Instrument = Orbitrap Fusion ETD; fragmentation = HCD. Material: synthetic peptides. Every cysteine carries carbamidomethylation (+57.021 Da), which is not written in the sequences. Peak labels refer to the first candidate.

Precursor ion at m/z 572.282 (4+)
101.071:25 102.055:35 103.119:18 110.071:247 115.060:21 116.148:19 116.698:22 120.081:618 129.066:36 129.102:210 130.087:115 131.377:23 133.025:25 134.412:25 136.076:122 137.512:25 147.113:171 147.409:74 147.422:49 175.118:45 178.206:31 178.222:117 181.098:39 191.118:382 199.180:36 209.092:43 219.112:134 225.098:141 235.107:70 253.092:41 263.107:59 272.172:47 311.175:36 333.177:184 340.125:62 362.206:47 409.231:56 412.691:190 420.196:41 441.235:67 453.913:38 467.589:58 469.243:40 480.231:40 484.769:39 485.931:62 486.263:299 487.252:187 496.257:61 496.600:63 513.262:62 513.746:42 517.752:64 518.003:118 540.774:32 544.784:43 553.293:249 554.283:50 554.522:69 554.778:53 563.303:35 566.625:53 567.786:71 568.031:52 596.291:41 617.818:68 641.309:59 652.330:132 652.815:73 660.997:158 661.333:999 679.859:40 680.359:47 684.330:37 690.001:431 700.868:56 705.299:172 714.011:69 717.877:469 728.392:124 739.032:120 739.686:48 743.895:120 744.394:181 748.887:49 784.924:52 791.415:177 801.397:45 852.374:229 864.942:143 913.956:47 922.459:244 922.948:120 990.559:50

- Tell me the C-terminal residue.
  Residue: lysine (K).

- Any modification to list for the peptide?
  The answer is no.

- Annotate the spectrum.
  147.113,y1 +K
333.177,y3 +GE
484.769,y8 2+
553.293,y9 2+ +H
617.818,y10 2+ +E
661.333,y11 2+ +S
441.235,y11 3+
717.877,y12 2+ +L
791.415,y13 2+ +F
864.942,y14 2+ +F
922.459,y15 2+ +D
660.997,y16 3+ +H
690.001,y17 3+ +S
739.032,y18 3+ +F
554.522,y18 4+
219.112,b2 +AF
705.299,b6
852.374,b7 +F
714.011,b18 3+
129.102,y1-H2O
130.087,y1-NH3
544.784,y9-NH3 2+
652.330,y11-H2O 2+
652.815,y11-NH3 2+
913.956,y15-NH3 2+
517.752,b9-H2O 2+
191.118,a2
567.786,parent-H2O 4+
568.031,parent-NH3 4+
225.098,internal SH
235.107,internal FS
253.092,internal HD
263.107,internal DF
340.125,internal SHD
101.071,imm. Q
102.055,imm. E
110.071,imm. H
120.081,imm. F
554.778,y18 4+ M+1
922.948,y15 2+ M+1

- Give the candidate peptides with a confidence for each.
  AFSHDFFLSEHQRTHIGEK, 0.99